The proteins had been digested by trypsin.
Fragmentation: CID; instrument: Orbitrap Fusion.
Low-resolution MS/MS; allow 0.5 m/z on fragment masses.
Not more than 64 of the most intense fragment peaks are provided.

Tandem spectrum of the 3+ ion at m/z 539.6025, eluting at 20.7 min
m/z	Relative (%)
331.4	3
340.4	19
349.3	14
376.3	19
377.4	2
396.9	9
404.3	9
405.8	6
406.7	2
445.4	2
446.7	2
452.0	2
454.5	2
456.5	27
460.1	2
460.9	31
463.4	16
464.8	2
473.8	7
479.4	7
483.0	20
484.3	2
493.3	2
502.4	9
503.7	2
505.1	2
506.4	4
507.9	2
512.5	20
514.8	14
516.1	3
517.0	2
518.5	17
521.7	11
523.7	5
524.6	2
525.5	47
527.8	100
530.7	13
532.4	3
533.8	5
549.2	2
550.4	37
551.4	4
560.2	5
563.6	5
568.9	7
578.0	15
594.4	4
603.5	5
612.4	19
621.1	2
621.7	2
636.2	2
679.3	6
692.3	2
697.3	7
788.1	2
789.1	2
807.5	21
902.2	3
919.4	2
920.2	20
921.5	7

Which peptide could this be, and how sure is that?
(tmt)-ADM(ox)EDLM(ox)SSK(tmt) (prob. 99%)

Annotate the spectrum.
376.3,y1
463.4,y2
550.4,y3
697.3,y4
349.3,y4++
405.8,y5++
527.8,y7++
692.3,b4
807.5,b5
404.3,b5++
460.9,b6++
578.0,b8++
445.4,y2-H2O
532.4,y3-H2O
396.9,y5-H2O++
525.5,b7-H2O++
612.4,b9-H2O++
377.4,y1 isotope
551.4,y3 isotope

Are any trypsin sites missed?
No, none.

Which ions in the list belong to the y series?
y1, y2, y3, y4, y5 and y7.

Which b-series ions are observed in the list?
b4, b5, b6 and b8.